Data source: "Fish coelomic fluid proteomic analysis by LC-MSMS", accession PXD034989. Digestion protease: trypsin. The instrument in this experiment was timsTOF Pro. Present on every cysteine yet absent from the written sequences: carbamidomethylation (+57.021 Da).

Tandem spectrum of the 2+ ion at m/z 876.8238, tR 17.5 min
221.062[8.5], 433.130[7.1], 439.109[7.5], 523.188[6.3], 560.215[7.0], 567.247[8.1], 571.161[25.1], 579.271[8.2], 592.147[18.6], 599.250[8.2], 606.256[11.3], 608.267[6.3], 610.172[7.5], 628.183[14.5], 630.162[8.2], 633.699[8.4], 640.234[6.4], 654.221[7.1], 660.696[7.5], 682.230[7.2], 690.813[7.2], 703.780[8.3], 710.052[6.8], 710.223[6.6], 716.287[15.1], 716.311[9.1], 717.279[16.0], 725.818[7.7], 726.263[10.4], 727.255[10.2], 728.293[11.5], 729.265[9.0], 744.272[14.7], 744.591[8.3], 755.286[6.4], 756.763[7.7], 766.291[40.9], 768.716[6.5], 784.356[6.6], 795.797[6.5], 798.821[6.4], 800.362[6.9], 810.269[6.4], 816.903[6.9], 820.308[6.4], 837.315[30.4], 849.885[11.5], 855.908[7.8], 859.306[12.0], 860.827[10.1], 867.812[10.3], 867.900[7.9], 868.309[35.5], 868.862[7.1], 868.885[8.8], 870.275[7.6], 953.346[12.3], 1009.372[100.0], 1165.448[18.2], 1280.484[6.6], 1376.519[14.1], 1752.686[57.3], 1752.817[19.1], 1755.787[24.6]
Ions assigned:
- 606.256: y5
- 766.291: y6 +C
- 837.315: y7 +A
- 1009.372: y9 +GD
- 1165.448: y11 +GV
- 1280.484: y12 +D
- 755.286: y14^2+ +DN
- 744.272: b7
- 820.308: y7-NH3
- 1376.519: y13-H2O
- 571.161: b5-NH3
- 628.183: b6-NH3
- 726.263: b7-H2O
- 727.255: b7-NH3
- 716.287: a7
- 867.812: precursor-H2O^2+
- 868.309: precursor-NH3^2+
Interpretation: DQDNDGVGDACDSCPK (90%)
Mods: only the fixed ones; Formula: C65H101N21O32S2; Calculated monoisotopic mass: 1751.6363 Da; Share of listed intensity explained: 44%; Order not fixed by the main ion series: D1-Q2, D3-N4, G6-V7, G8-D9, D12-K16